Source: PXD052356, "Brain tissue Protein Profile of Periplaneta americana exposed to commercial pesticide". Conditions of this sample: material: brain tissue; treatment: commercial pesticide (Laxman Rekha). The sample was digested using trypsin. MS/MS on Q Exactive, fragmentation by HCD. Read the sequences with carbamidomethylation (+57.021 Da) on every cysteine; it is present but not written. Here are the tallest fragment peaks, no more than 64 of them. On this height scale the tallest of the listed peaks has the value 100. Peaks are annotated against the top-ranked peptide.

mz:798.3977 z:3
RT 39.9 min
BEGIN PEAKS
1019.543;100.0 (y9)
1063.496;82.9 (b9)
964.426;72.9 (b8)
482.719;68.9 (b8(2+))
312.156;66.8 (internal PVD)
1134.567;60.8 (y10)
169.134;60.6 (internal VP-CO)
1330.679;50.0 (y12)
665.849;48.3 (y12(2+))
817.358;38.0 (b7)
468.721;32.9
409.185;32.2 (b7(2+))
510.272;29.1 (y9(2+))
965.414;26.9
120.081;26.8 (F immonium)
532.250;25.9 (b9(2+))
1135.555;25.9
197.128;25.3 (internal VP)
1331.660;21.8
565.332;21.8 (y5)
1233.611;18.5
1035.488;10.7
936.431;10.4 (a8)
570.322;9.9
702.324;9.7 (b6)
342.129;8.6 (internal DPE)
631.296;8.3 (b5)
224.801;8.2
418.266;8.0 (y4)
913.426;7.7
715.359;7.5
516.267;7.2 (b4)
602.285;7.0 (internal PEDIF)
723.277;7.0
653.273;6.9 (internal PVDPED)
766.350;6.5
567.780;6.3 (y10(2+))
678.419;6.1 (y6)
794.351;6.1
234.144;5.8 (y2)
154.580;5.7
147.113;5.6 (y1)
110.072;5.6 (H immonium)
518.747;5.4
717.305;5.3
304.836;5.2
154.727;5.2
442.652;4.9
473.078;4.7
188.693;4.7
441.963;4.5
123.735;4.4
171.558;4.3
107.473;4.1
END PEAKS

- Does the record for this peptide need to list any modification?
  No.

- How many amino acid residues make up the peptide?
  A total of 21 residues.

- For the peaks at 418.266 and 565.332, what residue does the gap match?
  With a residue mass of 147.068, phenylalanine (F) matches the gap of 147.066.

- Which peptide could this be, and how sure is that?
  IQHHDADFVPVDPEDIFLASK
Posterior probability: 0.99
Next best: none found